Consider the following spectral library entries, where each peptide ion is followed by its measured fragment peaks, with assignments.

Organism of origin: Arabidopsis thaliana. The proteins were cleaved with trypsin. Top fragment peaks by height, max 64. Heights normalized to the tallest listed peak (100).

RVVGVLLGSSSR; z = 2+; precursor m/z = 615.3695
147.112 4
155.081 3
157.107 7 y1-H2O
158.090 3 y1-NH3
169.132 4
175.118 24 y1
176.306 3
202.052 20
203.101 5
211.154 10
219.080 47
226.152 5
318.143 5
332.155 4 y3-NH3
348.064 4
355.619 4
360.158 5
368.227 9
385.251 33
398.742 5
503.906 5
606.856 100 precursor-NH3++
624.415 12 b6
638.393 79
709.427 51
737.494 7 b7
824.450 16
875.488 19 y9
881.535 7
893.476 7
911.493 91
974.551 30 y10
1010.556 66
1073.620 35 y11
1170.684 14
1249.329 7
Match confidence: 99%

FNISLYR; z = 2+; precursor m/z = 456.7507
158.092 2 y1-NH3
165.102 1
172.076 1
175.084 4
175.118 20 y1
189.102 1
199.181 1
200.138 5
201.120 3
206.092 4
217.099 26
234.123 6 a2
245.091 20 b2-NH3
262.118 49 b2
277.153 1 internal LY
296.198 1
298.138 2
321.155 18 y2-NH3
330.180 12
338.181 12 y2
366.189 2
403.229 2
417.213 2
427.196 4
434.239 2 y3-NH3
435.594 1
445.206 2 b4-NH3
451.265 34 y3
520.289 2 y4-H2O
521.268 4 y4-NH3
538.297 100 y4
566.362 1
633.375 2 y5-H2O
651.380 88 y5
661.363 4
688.399 1
731.371 4
748.398 22 y6-NH3
765.423 45 y6
775.398 3
Match confidence: 99%